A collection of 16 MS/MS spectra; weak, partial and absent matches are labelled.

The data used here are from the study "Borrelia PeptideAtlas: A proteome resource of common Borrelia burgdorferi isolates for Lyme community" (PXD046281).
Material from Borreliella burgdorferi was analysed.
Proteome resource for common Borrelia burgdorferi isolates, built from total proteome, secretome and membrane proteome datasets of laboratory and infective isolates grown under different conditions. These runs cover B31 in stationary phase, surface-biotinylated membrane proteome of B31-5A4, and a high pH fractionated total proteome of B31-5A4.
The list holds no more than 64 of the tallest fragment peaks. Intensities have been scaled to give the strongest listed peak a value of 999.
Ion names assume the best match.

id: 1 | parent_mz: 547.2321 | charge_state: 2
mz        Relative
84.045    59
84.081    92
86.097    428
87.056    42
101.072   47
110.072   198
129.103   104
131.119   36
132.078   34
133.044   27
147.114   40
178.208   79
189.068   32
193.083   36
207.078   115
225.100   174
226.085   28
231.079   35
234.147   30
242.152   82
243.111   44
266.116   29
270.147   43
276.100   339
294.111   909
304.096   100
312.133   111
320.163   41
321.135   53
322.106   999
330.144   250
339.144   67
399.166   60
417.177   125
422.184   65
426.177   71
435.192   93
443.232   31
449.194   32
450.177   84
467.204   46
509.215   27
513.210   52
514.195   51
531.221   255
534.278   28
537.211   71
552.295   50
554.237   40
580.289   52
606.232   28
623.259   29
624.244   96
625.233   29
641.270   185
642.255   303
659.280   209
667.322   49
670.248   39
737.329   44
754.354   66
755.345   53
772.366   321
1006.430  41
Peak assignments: no ion series assigned
Proposed sequence: no peptide assigned

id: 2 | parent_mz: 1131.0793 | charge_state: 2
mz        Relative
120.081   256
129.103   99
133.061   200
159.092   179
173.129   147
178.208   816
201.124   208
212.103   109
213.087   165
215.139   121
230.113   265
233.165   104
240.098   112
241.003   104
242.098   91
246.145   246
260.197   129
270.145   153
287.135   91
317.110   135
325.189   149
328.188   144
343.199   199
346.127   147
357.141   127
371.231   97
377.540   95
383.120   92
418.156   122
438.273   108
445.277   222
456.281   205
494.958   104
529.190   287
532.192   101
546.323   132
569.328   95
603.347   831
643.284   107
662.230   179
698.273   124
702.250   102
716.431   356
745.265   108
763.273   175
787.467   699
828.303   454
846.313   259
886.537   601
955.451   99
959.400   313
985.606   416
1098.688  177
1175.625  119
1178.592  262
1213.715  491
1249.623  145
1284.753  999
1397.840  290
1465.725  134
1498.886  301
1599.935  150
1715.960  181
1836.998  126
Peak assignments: y13 1284.753, y6 603.347, y8 787.467, y9 886.537, y12 1213.715, y10 985.606, y7 716.431, y15 1498.886, y14 1397.840, y4 445.277, ALGT internal 343.199, y11 1098.688, y16 1599.935, TED internal 346.127, DLV internal 328.188, y5 546.323, y2 260.197, TI internal 215.139, y1-H2O 129.103, y3-NH3 371.231, TGQ internal 287.135
Proposed sequence: [Acetyl]-SGETEDTTIADLVVALGTGQIK picked at isotope +1, 99%

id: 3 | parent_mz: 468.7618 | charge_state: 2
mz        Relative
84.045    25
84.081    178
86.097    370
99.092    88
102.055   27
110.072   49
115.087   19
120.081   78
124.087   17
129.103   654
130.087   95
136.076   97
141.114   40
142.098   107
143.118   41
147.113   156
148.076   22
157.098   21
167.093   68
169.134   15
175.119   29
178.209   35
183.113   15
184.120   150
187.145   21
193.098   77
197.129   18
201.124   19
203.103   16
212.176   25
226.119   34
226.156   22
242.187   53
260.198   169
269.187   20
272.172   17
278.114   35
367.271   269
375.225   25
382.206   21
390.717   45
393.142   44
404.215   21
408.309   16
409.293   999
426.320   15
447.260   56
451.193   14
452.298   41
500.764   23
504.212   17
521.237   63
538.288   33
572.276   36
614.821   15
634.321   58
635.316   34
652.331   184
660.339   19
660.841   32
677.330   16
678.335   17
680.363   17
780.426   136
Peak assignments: y1-H2O 129.103, immonium L/I 86.097, y5 652.331, immonium K-NH3 84.081, y2 260.198, y1 147.113, y6 780.426, immonium Y 136.076, y1-NH3 130.087, KNYD internal 521.237, y5-H2O 634.321, y2-H2O 242.187, y6++ 390.717, NYD internal 393.142, y5-H2O isotope 635.316, y4 538.288, y3 375.225, y6-NH3++ 382.206
Proposed sequence: [Acetyl]-IKNYDLK picked at isotope +1, 90%

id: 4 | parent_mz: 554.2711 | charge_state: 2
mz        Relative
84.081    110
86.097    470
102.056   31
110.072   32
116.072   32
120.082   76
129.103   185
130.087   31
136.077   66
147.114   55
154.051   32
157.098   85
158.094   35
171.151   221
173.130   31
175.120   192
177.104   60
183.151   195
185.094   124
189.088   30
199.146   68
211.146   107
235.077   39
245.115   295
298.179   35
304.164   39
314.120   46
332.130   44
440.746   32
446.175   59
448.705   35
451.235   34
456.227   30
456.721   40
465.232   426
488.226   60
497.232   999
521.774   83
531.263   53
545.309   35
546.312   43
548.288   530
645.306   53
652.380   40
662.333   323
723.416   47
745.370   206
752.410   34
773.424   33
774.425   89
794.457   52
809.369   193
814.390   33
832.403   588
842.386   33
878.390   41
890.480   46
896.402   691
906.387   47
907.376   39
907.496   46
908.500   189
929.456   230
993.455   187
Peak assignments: y8++ 497.232, y7 896.402, y7-CH4SO 832.403, y4 548.288, immonium L/I 86.097, y8-CH4SO++ 465.232, y5 662.333, y8-CH4SO 929.456, y6-CH4SO 745.370, a2 183.151, y6 809.369, y1 175.120, y8 993.455, PS internal 185.094, b2 211.146, PS-CO internal 157.098, parent-CH4SO++ 521.774, immonium F 120.082, y8-H2O++ 488.226, PSM[Oxidation]N internal 446.175, y4-NH3 531.263, y5-NH3 645.306, PSM[Oxidation]-H2O internal 314.120, PSM[Oxidation] internal 332.130, y7-H2O 878.390, y2 304.164, SM[Oxidation] internal 235.077, y1-NH3 158.094, y7++ 448.705, b3 298.179, y3 451.235, immonium E 102.056
Proposed sequence: LPSM[Oxidation]NPFER picked at isotope +1, 99%

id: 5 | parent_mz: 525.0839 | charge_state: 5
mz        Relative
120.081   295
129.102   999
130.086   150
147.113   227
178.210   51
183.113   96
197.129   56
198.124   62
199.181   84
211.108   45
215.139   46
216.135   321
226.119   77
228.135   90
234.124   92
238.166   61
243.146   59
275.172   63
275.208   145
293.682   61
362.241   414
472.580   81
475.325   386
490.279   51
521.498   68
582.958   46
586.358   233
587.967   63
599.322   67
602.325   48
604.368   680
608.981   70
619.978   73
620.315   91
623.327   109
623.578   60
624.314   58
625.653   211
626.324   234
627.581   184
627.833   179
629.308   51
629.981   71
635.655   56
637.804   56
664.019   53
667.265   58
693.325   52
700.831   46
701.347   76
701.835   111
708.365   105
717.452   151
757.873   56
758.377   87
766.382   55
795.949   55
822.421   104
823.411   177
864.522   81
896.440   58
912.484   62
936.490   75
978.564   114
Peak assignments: no ion series assigned
Proposed sequence: no peptide assigned

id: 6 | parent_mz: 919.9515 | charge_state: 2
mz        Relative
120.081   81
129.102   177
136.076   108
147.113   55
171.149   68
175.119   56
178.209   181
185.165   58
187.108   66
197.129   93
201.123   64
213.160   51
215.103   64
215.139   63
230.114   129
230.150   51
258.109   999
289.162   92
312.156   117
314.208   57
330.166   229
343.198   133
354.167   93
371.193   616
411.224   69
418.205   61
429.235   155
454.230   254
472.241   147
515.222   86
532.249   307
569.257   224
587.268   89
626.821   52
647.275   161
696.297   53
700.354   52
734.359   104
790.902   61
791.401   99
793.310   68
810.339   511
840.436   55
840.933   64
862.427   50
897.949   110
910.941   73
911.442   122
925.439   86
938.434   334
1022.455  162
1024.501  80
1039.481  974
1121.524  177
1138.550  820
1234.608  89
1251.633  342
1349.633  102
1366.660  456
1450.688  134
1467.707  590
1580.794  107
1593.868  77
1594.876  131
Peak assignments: y8 1039.481, y9 1138.550, y12 1467.707, y6 810.339, y11 1366.660, y10 1251.633, y7 938.434, y4 532.249, LTD internal 330.166, y9-NH3 1121.524, y8-NH3 1022.455, y5 647.275, VLTD internal 429.235, y12-NH3 1450.688, LTD-H2O internal 312.156, immonium Y 136.076, y13 1580.794, y12++ 734.359, y11-NH3 1349.633, y13++ isotope 791.401, LT-H2O internal 197.129, y2 289.162, y10-NH3 1234.608, y4-NH3 515.222, y6-NH3 793.310, y14++ isotope 840.933, VT internal 201.123, LT internal 215.139, y3 418.205, y13++ 790.902, VL-CO internal 185.165, VLT internal 314.208, y14++ 840.436, VL internal 213.160, TK internal 230.150
Proposed sequence: [Acetyl]-DVLTDIVTKYDNERN picked at isotope +2, 90%

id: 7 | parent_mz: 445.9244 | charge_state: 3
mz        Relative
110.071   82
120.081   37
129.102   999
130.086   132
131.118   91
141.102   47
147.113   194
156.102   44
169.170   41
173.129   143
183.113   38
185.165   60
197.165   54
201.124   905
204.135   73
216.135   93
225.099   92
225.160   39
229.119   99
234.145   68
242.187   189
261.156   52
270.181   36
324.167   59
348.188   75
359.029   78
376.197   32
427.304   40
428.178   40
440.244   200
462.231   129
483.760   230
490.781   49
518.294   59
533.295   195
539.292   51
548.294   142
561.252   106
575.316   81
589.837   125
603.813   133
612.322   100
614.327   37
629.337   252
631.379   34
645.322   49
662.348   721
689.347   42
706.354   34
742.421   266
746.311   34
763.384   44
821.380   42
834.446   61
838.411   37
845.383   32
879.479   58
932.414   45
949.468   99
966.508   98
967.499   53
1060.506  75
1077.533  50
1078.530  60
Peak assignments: no ion series assigned
Proposed sequence: not identified

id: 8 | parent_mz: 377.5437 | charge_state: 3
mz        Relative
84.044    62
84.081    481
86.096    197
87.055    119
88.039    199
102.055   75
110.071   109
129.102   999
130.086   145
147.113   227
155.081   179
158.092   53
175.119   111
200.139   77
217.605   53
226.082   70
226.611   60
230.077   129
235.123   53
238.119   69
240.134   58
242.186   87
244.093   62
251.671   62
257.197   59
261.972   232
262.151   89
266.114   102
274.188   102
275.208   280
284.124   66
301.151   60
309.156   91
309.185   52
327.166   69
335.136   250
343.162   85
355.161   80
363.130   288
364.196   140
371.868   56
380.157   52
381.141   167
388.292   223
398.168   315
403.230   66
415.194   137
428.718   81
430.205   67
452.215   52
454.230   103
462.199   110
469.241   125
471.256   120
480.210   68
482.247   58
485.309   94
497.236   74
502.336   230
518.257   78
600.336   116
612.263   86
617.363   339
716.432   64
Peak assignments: y1-H2O 129.102, immonium K-NH3 84.081, y5 617.363, y2 275.208, y4 502.336, y1 147.113, y3 388.292, immonium D 88.039, immonium L/I 86.096, y1-NH3 130.086, DNLK internal 471.256, immonium N 87.055, y5-NH3 600.336, y4-NH3 485.309, DNL internal 343.162, immonium E 102.055, y6 716.432, immonium E-H2O 84.044, y4++ 251.671, y2-H2O 257.197, parent-NH3+++ 371.868, y5++ 309.185
Proposed sequence: [Acetyl]-KEN[Deamidated]VDNLKK, 75%; or [Acetyl]-KENVDNLKK picked at isotope +1, 10%
Deamidation and a 13C precursor both add about 1 Da.

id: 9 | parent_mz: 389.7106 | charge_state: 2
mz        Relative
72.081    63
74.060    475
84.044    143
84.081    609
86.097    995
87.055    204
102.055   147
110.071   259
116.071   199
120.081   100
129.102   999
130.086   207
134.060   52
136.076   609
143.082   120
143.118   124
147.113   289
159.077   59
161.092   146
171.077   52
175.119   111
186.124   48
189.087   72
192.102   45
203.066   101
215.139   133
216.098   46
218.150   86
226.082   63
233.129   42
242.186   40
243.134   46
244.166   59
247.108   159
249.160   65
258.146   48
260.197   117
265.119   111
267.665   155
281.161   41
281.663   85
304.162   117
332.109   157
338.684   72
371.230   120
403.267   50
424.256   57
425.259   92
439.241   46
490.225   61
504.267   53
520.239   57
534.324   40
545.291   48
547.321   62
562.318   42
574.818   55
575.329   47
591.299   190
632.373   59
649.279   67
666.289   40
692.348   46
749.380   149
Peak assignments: y1-H2O 129.102, immonium L/I 86.097, immonium K-NH3 84.081, y1 147.113, y1-NH3 130.086, y5 591.299, immonium E 102.055, immonium E-H2O 84.044, y3-H2O 371.230, y4 504.267, b2 186.124, y2-H2O 258.146
Proposed sequence: KGSN[Deamidated]LEK picked at isotope +2, 90%

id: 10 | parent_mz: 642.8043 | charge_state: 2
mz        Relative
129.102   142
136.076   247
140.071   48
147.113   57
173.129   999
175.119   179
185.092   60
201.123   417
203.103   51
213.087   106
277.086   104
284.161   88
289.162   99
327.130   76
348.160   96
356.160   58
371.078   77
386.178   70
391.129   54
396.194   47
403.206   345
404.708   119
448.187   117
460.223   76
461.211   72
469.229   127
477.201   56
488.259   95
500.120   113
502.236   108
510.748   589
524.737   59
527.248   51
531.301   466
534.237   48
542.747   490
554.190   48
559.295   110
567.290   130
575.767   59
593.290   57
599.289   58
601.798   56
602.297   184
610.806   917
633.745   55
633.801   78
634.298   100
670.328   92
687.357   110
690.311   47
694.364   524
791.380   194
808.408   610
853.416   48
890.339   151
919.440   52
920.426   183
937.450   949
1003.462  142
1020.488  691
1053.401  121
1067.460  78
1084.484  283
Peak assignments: a2 173.129, y7 937.450, parent-CH4SO++ 610.806, y8-CH4SO 1020.488, y6 808.408, y8-CH4SO++ 510.748, y5 694.364, y8++ 542.747, y4 531.301, b2 201.123, y3 403.206, y8 1084.484, immonium Y 136.076, y6-NH3 791.380, y7-NH3 920.426, y1 175.119, y9-CH4SO++ 567.290, y7++ 469.229, y6++ 404.708, M[Oxidation]E internal 277.086, parent-H2O++ isotope 634.298, y2 289.162, b3 348.160, b3-CH4SO 284.161, parent-H2O++ 633.801, y8-NH3 1067.460, y7-H2O++ 460.223, y3-NH3 386.178, y9++ 599.289, b4 477.201, M[Oxidation]EN internal 391.129, y7-H2O 919.440, b5-CH4SO 527.248, M[Oxidation]ENY internal 554.190, y8-NH3++ 534.237, b6-CH4SO 690.311, y6-NH3++ 396.194
Proposed sequence: SLM[Oxidation]ENYKNNR, 99%

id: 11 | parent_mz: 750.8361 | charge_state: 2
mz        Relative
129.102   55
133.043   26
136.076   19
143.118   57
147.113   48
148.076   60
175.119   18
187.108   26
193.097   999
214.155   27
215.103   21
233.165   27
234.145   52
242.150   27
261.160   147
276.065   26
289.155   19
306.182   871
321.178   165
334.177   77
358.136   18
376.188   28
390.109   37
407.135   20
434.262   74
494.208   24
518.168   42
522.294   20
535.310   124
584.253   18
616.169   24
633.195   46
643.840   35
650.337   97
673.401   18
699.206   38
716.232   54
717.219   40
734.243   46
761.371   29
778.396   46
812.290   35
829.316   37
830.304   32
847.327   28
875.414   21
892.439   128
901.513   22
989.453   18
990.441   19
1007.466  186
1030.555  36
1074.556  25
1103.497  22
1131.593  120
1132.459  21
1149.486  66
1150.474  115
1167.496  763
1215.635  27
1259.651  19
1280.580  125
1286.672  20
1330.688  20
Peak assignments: no ion series assigned
Proposed sequence: no peptide assigned

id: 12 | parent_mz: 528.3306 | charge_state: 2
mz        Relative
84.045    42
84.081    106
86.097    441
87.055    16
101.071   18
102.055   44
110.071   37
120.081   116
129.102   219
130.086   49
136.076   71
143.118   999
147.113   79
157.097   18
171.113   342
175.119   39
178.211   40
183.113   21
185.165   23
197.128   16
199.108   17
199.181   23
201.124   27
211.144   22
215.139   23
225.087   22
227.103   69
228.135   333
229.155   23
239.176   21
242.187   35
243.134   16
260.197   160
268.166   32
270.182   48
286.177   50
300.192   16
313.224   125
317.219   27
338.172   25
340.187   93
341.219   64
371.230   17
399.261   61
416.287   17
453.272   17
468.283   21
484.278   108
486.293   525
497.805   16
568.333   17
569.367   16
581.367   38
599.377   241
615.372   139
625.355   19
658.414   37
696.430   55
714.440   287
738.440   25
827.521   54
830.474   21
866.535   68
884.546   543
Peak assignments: a1 143.118, immonium L/I 86.097, b1 171.113, b2 228.135, y1-H2O 129.102, y2 260.197, a3 313.224, immonium K-NH3 84.081, y1 147.113, b3 341.219, y1-NH3 130.086, y2-H2O 242.187, immonium N 87.055
Proposed sequence: [Acetyl]-KGIKNNVIK, 98%

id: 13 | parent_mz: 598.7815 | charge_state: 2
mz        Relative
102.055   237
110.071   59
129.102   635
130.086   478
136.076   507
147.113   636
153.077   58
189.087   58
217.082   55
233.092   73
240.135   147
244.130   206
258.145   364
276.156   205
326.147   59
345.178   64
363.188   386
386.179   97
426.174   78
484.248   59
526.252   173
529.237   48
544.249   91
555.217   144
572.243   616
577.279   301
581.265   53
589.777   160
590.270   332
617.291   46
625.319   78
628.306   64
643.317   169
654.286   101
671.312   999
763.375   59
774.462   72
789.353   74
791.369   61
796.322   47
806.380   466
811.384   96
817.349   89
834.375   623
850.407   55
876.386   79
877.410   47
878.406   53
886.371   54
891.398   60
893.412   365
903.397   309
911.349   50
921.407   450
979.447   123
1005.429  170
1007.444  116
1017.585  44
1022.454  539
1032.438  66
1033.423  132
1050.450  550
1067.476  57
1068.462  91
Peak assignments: no ion series assigned
Proposed sequence: unknown

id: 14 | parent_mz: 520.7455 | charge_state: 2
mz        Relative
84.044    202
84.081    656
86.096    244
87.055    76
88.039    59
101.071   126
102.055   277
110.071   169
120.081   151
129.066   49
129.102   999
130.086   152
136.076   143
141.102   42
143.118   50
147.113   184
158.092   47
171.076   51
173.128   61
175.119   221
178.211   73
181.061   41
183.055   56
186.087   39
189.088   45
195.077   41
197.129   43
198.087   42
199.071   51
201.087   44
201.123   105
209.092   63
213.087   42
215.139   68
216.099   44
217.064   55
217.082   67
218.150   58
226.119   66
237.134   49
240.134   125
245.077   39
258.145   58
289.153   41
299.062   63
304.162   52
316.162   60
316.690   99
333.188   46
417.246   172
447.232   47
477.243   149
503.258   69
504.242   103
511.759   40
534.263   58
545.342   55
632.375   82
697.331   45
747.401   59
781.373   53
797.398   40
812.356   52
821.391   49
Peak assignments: no ion series assigned
Proposed sequence: unidentified

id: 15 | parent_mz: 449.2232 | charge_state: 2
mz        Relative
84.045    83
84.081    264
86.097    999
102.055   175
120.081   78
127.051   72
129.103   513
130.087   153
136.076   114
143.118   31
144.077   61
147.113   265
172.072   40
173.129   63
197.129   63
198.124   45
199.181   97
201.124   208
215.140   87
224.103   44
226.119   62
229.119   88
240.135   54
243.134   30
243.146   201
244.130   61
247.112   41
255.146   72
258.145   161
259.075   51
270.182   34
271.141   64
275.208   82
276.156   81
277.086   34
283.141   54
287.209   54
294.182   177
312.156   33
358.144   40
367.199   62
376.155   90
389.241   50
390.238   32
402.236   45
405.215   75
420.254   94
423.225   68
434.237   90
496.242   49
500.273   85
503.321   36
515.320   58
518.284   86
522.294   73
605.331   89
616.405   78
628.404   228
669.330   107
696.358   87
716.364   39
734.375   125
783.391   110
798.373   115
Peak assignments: y1-H2O 129.103, y1 147.113, immonium K-NH3 84.081, a2 201.124, y2 294.182, immonium E 102.055, y1-NH3 130.087, y6-CH4SO 734.375, y6 798.373, y5 669.330, b3 376.155, y5-CH4SO 605.331, b2 229.119, immonium E-H2O 84.045, immonium F 120.081, y3-H2O 405.215, y4 522.294, y3 423.225, b3-H2O 358.144, b3-CH4SO 312.156
Proposed sequence: VEM[Oxidation]VEFK, 99%

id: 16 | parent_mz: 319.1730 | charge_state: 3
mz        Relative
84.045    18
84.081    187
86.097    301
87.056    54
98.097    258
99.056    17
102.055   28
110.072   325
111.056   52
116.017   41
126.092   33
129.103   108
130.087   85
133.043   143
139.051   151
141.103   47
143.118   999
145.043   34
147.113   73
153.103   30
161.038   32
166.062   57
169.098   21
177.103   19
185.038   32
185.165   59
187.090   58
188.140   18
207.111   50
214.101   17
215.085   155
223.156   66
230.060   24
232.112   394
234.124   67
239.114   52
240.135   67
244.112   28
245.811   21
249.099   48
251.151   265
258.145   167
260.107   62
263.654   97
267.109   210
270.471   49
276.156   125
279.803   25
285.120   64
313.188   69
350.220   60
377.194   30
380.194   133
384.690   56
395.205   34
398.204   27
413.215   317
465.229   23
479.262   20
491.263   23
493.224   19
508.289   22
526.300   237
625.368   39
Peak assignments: no ion series assigned
Proposed sequence: no confident match